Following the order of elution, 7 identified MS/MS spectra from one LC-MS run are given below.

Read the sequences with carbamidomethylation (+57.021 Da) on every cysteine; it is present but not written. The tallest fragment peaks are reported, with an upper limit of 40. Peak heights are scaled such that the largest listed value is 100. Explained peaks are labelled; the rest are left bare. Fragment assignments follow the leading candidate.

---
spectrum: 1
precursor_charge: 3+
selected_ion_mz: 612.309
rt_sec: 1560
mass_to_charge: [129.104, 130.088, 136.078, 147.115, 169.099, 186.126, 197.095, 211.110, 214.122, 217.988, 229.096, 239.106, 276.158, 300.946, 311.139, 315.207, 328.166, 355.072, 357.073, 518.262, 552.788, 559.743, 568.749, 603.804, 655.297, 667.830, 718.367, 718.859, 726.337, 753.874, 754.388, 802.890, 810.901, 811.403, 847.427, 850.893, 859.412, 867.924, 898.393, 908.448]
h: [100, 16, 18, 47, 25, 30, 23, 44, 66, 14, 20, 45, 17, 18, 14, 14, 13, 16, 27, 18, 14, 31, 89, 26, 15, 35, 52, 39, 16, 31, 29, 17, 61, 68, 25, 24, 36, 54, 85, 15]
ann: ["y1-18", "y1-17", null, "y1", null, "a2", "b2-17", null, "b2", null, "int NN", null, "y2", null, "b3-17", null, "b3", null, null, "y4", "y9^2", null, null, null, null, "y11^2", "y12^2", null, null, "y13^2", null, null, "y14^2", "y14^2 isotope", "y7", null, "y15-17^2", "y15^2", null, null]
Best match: VNNATTEEKESLNQEK picked at isotope +1
Probability: 0.99
Modified residues: none | Bonds covered: 10 of 15 | Protein: Uncharacterized protein (CKN69_01245, A0A7Z8D0J4) | Protein positions: 155-170

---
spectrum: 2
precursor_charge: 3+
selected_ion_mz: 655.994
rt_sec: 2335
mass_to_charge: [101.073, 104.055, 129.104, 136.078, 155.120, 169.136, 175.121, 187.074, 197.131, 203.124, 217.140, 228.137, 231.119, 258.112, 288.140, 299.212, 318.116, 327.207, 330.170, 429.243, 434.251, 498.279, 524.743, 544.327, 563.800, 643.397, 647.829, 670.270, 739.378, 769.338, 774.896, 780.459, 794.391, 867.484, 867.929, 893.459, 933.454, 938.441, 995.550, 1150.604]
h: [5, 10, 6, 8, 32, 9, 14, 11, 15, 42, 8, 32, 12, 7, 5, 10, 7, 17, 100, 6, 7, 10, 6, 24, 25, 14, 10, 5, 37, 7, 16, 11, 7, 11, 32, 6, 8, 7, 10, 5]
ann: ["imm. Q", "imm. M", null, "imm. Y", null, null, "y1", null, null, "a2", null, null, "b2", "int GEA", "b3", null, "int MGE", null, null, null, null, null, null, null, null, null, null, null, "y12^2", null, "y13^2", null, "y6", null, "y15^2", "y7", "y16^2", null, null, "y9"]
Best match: VMGEAPTEEKVNQYVDR picked at isotope +1
Probability: 0.99
Modified residues: none | Bonds covered: 9 of 16 | Protein: Phosphoglucosamine mutase (glmM, A0A2R7ZWE5) | Protein positions: 423-439

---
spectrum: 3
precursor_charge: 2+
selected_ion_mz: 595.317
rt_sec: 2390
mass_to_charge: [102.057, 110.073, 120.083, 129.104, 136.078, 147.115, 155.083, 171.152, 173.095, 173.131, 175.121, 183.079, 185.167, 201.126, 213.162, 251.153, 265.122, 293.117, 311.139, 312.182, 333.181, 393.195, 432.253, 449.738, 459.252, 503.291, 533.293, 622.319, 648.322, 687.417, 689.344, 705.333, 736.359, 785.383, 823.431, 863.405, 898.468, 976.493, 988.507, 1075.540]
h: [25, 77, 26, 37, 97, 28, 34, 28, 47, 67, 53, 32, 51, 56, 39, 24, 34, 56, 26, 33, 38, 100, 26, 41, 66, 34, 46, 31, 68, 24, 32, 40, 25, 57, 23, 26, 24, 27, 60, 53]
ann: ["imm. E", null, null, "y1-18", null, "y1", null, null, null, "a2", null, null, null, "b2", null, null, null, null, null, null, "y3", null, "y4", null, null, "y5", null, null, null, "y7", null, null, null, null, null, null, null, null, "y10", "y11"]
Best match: LSGDEALAVADK picked at isotope +1
Probability: 0.99
Modified residues: none | Bonds covered: 7 of 11 | Protein: tRNA modification GTPase MnmE (mnmE, A0A5F0MXY8) | Protein positions: 28-39

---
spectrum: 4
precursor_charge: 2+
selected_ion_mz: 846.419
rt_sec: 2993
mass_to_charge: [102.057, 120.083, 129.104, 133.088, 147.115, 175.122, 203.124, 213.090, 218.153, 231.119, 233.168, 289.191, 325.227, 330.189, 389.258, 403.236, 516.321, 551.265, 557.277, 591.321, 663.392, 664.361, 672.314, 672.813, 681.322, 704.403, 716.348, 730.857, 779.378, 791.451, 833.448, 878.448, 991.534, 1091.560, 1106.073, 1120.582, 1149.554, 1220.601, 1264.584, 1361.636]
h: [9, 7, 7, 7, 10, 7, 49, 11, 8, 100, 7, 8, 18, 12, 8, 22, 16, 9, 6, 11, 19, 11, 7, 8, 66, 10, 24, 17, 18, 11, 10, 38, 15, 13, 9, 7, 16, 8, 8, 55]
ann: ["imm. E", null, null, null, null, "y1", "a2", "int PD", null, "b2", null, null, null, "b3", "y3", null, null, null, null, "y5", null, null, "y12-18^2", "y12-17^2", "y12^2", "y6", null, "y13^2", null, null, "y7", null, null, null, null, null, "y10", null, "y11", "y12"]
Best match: MVVPDSNDELSDLTR picked at isotope +1
Probability: 0.99
Modified residues: none | Bonds covered: 9 of 14

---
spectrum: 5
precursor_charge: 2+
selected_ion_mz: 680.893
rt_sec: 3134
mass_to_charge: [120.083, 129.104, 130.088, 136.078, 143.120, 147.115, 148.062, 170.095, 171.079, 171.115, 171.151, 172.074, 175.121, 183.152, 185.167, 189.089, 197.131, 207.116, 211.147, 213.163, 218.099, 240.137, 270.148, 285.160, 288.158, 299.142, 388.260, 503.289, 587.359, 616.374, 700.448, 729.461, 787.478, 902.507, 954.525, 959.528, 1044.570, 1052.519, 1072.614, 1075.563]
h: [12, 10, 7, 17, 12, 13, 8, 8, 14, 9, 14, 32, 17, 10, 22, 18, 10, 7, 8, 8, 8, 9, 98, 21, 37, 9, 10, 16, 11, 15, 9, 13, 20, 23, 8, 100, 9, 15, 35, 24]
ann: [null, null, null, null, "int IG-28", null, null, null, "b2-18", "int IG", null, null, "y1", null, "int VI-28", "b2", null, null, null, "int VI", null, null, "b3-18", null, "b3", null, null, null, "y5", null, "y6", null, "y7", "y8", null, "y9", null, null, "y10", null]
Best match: STVIGN[Deamidated]SIAEIVR picked at isotope +1
Probability: 0.90
Modified residues: deamidation on N6 | Bonds covered: 8 of 12 | Protein: Arginine--tRNA ligase (argS, A0AAW8RDA5) | Protein positions: 135-147

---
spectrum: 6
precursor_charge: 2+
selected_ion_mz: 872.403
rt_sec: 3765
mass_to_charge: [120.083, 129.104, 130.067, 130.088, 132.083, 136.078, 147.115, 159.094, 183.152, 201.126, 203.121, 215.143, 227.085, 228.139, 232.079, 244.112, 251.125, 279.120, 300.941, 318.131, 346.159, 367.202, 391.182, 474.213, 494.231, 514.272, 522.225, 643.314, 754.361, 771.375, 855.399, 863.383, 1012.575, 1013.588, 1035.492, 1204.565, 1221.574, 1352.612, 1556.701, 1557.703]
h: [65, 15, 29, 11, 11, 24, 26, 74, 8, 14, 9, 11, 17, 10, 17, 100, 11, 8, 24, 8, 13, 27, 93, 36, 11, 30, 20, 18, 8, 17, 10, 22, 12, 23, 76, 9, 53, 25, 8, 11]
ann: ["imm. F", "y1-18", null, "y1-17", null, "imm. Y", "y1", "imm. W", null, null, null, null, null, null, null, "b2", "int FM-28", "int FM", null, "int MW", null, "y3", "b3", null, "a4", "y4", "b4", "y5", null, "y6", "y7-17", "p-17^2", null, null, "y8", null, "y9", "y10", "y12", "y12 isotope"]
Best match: WGFMWYTQEFGYK picked at isotope +1
Probability: 0.99
Modified residues: none | Bonds covered: 10 of 12

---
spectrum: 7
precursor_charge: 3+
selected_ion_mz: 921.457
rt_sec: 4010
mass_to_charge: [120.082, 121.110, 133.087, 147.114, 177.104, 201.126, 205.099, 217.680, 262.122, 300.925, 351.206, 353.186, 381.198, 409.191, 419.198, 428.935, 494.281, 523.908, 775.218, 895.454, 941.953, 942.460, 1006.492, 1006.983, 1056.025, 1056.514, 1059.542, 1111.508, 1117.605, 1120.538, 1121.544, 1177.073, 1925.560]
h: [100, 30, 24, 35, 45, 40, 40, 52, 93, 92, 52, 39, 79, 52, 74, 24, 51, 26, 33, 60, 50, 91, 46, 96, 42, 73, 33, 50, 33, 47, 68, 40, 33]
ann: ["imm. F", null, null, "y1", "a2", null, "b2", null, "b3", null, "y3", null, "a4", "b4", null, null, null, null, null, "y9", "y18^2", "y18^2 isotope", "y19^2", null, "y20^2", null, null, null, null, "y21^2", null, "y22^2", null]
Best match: GFGFIEVEGGEDVFVHFSAITGDGFK picked at isotope +1
Probability: 0.90
Modified residues: none | Bonds covered: 10 of 25

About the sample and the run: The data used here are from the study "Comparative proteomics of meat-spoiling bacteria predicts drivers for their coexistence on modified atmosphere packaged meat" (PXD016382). Peptides were produced with trypsin as the protease. How were the spectra acquired? On Q Exactive HF-X, using HCD.